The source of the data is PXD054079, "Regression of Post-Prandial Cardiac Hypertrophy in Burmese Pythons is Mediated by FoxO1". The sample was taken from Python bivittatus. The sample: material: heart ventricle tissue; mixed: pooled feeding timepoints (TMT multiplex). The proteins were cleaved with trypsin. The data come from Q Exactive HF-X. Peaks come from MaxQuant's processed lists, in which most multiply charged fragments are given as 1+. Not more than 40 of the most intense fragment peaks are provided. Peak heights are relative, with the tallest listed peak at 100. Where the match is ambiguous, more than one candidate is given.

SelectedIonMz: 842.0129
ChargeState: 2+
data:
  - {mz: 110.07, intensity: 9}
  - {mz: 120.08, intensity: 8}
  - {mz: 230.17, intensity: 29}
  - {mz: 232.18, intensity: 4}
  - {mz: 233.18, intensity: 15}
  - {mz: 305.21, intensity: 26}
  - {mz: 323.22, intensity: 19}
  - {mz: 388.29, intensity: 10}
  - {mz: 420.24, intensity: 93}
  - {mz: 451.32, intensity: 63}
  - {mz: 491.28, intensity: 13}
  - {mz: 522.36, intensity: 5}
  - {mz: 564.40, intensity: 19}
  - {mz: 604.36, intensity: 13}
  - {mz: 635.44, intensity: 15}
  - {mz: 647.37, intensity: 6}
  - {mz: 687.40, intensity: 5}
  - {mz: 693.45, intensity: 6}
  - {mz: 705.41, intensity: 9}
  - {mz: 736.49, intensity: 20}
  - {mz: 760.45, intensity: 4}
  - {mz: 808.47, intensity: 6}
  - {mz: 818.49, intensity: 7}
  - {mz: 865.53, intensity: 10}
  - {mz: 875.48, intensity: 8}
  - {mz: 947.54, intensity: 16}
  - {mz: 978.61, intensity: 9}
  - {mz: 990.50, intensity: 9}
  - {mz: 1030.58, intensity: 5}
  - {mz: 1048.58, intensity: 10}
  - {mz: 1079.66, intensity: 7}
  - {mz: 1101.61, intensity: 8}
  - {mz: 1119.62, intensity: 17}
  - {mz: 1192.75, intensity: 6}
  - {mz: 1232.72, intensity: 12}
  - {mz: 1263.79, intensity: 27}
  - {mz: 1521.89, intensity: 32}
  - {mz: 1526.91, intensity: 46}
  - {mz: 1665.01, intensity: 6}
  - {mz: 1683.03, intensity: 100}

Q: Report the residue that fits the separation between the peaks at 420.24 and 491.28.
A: Gap 71.04: alanine (A), residue mass 71.04.

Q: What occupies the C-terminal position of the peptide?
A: K (lysine).

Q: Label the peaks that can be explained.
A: 451.32 (y1), 564.40 (y2), 635.44 (y3), 736.49 (y4), 865.53 (y5), 978.61 (y6), 1079.66 (y7), 1192.75 (y8), 1263.79 (y9), 420.24 (b1), 491.28 (b2), 604.36 (b3), 705.41 (b4), 818.49 (b5), 947.54 (b6), 1048.58 (b7), 1119.62 (b8), 1232.72 (b9), 687.40 (b4-H2O), 1030.58 (b7-H2O), 1101.61 (b8-H2O), 1683.03 (precursor), 305.21 (cleaved tag)

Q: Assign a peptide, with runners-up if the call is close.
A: [TMTpro]-DALTLETAIK[TMTpro]
Probability: 0.99
Other possibilities: none